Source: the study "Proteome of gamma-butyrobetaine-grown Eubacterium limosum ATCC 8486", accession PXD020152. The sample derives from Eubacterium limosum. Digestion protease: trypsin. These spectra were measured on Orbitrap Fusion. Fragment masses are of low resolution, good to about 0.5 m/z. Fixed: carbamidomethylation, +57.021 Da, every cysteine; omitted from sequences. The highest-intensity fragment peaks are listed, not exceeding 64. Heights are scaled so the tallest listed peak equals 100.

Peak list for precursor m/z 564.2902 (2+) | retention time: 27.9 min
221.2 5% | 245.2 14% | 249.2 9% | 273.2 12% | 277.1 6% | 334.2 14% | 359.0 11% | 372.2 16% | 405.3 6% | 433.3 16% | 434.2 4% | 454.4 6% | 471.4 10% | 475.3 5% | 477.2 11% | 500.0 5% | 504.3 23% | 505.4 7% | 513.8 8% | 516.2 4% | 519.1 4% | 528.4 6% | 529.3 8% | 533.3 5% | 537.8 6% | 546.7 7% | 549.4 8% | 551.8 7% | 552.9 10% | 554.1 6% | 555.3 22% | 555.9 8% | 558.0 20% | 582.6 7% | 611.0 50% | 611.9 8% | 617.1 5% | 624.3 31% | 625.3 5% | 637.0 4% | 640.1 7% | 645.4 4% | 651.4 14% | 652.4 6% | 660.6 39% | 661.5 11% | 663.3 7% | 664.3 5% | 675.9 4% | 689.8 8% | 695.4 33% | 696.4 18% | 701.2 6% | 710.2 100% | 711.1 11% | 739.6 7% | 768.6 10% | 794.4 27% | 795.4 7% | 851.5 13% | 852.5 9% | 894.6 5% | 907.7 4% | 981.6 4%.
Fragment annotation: 477.2 [y4] | 624.3 [y5 +F] | 695.4 [y6 +A] | 794.4 [y7 +V] | 454.4 [y8^2 +I] | 221.2 [b2 +GY] | 334.2 [b3 +I] | 433.3 [b4 +V] | 504.3 [b5 +A] | 651.4 [b6 +F] | 894.6 [b8 +DQ] | 981.6 [b9 +S] | 405.3 [a4] | 555.3 [precursor-18^2] | 434.2 [b4 M+1] | 505.4 [b5 M+1] | 625.3 [y5 M+1] | 652.4 [b6 M+1] | 696.4 [y6 M+1] | 795.4 [y7 M+1]
Peptide: GYIVAFDQSK
ID confidence: secure, 99%
Elemental formula: C52H78N12O16 | Calculated mass: 1126.5659 Da | Error: -0.0 ppm | Share of listed intensity explained: 34% | Neutral mass: 1126.566 Da